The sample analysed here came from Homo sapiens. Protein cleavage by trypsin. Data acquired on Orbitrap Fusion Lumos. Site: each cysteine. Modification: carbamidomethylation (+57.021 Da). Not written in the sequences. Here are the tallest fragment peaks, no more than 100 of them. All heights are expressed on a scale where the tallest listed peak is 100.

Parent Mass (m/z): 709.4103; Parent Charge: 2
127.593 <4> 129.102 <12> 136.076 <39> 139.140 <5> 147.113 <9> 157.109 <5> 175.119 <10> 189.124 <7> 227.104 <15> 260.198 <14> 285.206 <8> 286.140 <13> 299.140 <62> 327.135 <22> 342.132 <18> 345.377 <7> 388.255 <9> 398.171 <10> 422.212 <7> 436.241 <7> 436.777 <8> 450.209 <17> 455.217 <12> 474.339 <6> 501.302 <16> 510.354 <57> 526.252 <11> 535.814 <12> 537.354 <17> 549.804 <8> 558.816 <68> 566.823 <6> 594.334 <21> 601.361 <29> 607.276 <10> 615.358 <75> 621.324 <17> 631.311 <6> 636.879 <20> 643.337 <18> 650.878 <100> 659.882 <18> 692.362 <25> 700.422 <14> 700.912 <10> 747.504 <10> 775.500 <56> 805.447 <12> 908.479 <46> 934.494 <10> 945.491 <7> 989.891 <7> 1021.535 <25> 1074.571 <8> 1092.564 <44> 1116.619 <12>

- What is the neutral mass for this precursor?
  First m/z − 1.00728, then × 2: 1416.806 Da.

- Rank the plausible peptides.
  RKPKPPAPEDLAV (99%)

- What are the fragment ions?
  189.124 y2
227.104 int. PE
285.206 b2
342.132 int. PED
388.255 b7 2+
436.777 b8 2+
455.217 int. PEDL
501.302 b9 2+
510.354 b4
526.252 int. PEDLA
549.804 b10-H2O 2+
558.816 b10 2+
607.276 int. PPAPED
615.358 b11 2+
643.337 y6
650.878 b12 2+
700.912 precursor-NH3 2+
747.504 a7
775.500 b7
908.479 y9
1116.619 b10

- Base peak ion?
  The peak at m/z 650.878 is assigned to b12 2+, which represents the first 12 residues (RKPKPPAPEDLA), charge 2+.

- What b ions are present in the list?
  b2, b4, b7, b8, b9, b10, b11 and b12.

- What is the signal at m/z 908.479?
  The annotation at m/z 908.479 is y9, which stands for the last 9 residues (PPAPEDLAV), charge 1+.